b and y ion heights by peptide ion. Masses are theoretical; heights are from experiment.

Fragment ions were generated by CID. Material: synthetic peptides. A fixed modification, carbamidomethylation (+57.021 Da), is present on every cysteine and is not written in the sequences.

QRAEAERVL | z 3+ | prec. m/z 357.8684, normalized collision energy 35
132.102 182 y1
143.087 12 b2²⁺
178.606 18 b3²⁺
231.170 46 y2
243.127 311 b4²⁺
258.661 48 y4²⁺
278.646 270 b5²⁺
285.167 144 b2
294.179 493 y5²⁺
343.167 120 b6²⁺
358.701 3 y6²⁺
387.271 497 y3
394.219 94 y7²⁺
421.217 60 b7²⁺
470.752 999 b8²⁺
472.270 228 y8²⁺
485.247 266 b4
516.314 826 y4
556.284 60 b5
587.351 487 y5
685.326 5 b6
716.394 5 y6
787.431 14 y7

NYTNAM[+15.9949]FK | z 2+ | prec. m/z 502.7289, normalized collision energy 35
147.113 3 y1
278.114 280 b2
294.181 30 y2
313.652 1 y5²⁺
364.176 10 y6²⁺
379.161 48 b3
441.217 24 y3
445.707 86 y7²⁺
512.254 37 y4
564.241 14 b5
626.297 175 y5
711.277 19 b6
727.344 999 y6
858.345 12 b7
890.408 8 y7

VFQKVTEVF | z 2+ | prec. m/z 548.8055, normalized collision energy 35
166.086 254 y1
247.144 207 b2
252.152 1 b4²⁺
265.155 225 y2
352.211 5 b6²⁺
375.203 114 b3
394.197 158 y3
416.732 157 b7²⁺
425.737 58 y7²⁺
466.266 764 b8²⁺
495.245 142 y4
499.271 130 y8²⁺
503.298 73 b4
594.313 35 y5
602.366 140 b5
703.414 350 b6
722.408 197 y6
832.456 553 b7
850.467 517 y7
931.525 999 b8
997.535 18 y8

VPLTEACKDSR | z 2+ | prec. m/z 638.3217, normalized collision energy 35
197.128 20 b2
262.151 703 y2
310.213 25 b3
333.155 3 y5²⁺
368.674 8 y6²⁺
377.178 62 y3
411.260 31 b4
433.195 17 y7²⁺
450.236 7 b8²⁺
483.719 59 y8²⁺
505.273 47 y4
540.261 156 y9²⁺
540.303 156 b5
588.788 942 y10²⁺
611.340 52 b6
665.304 90 y5
736.341 176 y6
771.371 24 b7
865.383 129 y7
899.466 80 b8
966.431 219 y8
1014.492 999 b9
1079.515 152 y9
1101.525 11 b10
1176.568 21 y10

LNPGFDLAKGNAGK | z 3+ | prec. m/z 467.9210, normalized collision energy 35
138.089 1 y3²⁺
147.113 1 y1
195.111 1 y4²⁺
204.134 1 y2
223.622 1 y5²⁺
228.134 165 b2
275.171 1 y3
287.669 1 y6²⁺
323.188 1 y7²⁺
325.187 1 b3
379.730 6 y8²⁺
382.208 1 b4
389.214 1 y4
437.243 4 y9²⁺
446.236 3 y5
510.777 4 y10²⁺
529.277 1 b5
539.288 13 y11²⁺
574.331 1 y6
587.814 999 y12²⁺
628.325 2 b13²⁺
644.304 1 b6
644.836 18 y13²⁺
757.388 1 b7
758.452 1 y8
828.425 1 b8
873.479 1 y9

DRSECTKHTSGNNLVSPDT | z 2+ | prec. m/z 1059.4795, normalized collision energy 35
332.145 13 y3
359.167 5 b3
419.177 51 y4
488.210 39 b4
518.246 9 y5
558.249 8 b9²⁺
621.291 7 y12²⁺
648.241 32 b5
685.339 5 y13²⁺
687.297 14 b12²⁺
735.863 18 y14²⁺
744.318 61 b13²⁺
745.373 58 y7
749.288 55 b6
800.860 56 b14²⁺
815.878 13 y15²⁺
850.394 379 b15²⁺
859.416 25 y8
877.383 297 b7
880.399 41 y16²⁺
893.910 573 b16²⁺
916.437 4 y9
942.437 106 b17²⁺
999.950 999 b18²⁺
1001.966 563 y18²⁺
1003.469 32 y10
1014.442 167 b8
1104.517 42 y11
1115.490 28 b9
1202.522 15 b10
1241.576 166 y12
1259.543 33 b11
1369.671 17 y13
1373.586 44 b12
1470.718 20 y14
1487.629 5 b13
1600.713 35 b14
1630.749 41 y15
1699.782 95 b15
1786.814 16 b16
1846.824 5 y17

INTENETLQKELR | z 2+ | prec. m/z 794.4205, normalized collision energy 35
228.134 20 b2
288.203 359 y2
329.182 44 b3
393.745 4 y6²⁺
417.246 250 y3
444.269 15 y7²⁺
458.225 27 b4
508.790 14 y8²⁺
545.341 337 y4
565.812 199 y9²⁺
572.267 28 b5
586.301 9 b10²⁺
630.333 145 y10²⁺
650.823 7 b11²⁺
673.399 417 y5
680.857 999 y11²⁺
701.310 57 b6
707.365 16 b12²⁺
737.878 589 y12²⁺
786.483 482 y6
802.358 15 b7
887.531 622 y7
915.442 38 b8
1016.573 282 y8
1043.500 45 b9
1130.616 558 y9
1171.595 42 b10
1259.659 137 y10
1300.638 281 b11
1360.707 162 y11
1413.722 98 b12
1474.750 10 y12

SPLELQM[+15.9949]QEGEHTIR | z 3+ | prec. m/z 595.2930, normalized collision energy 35
175.119 26 y1
185.092 98 b2
195.129 26 y3²⁺
263.658 67 y4²⁺
288.203 158 y2
298.176 111 b3
328.180 9 y5²⁺
356.690 119 y6²⁺
389.251 104 y3
421.212 47 y7²⁺
427.219 322 b4
485.241 117 y8²⁺
526.310 144 y4
540.303 224 b5
558.759 396 y9²⁺
622.788 292 y10²⁺
655.352 305 y5
668.361 93 b6
679.330 999 y11²⁺
698.314 35 b12²⁺
712.374 715 y6
743.851 552 y12²⁺
748.838 56 b13²⁺
800.393 746 y13²⁺
805.380 54 b14²⁺
815.397 74 b7
841.416 63 y7
848.920 60 y14²⁺
943.455 30 b8
969.475 40 y8
1072.498 22 b9
1116.510 13 y9
1129.519 9 b10
1244.569 4 y10
1258.562 6 b11

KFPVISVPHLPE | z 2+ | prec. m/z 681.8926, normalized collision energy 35
245.113 454 y2
276.171 96 b2
346.192 1 y6²⁺
358.197 74 y3
373.223 3 b3
386.242 1 b7²⁺
434.768 1 b8²⁺
446.250 1 y8²⁺
472.292 24 b4
495.256 33 y4
495.785 33 y9²⁺
503.298 235 b9²⁺
544.311 219 y10²⁺
559.840 282 b10²⁺
585.376 106 b5
592.309 298 y5
608.366 74 b11²⁺
617.845 464 y11²⁺
672.408 50 b6
691.377 40 y6
771.476 230 b7
778.409 170 y7
868.529 15 b8
891.493 131 y8
990.562 106 y9
1005.588 128 b9
1087.615 505 y10
1118.672 999 b10
1215.725 1 b11
1234.683 70 y11

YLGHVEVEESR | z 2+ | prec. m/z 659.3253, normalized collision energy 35
262.151 245 y2
277.155 33 b2
285.655 9 b5²⁺
334.176 21 b3
391.194 105 y3
424.211 15 y7²⁺
471.235 277 b4
492.741 270 y8²⁺
520.236 191 y4
521.252 544 y9²⁺
570.303 425 b5
572.269 17 b10²⁺
577.794 165 y10²⁺
619.305 234 y5
699.346 114 b6
748.347 890 y6
798.414 100 b7
847.416 999 y7
927.457 89 b8
984.474 79 y8
1041.496 336 y9
1056.500 200 b9
1143.532 22 b10
1154.580 12 y10

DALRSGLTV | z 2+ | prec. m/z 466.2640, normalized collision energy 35
187.071 107 b2
219.134 453 y2
272.148 18 b5²⁺
300.155 83 b3
332.218 41 y3
357.201 16 b7²⁺
373.232 107 y7²⁺
389.239 21 y4
407.725 999 b8²⁺
456.257 243 b4
476.271 122 y5
543.289 48 b5
600.310 76 b6
632.373 283 y6
713.394 811 b7
745.457 240 y7
814.442 595 b8
816.494 3 y8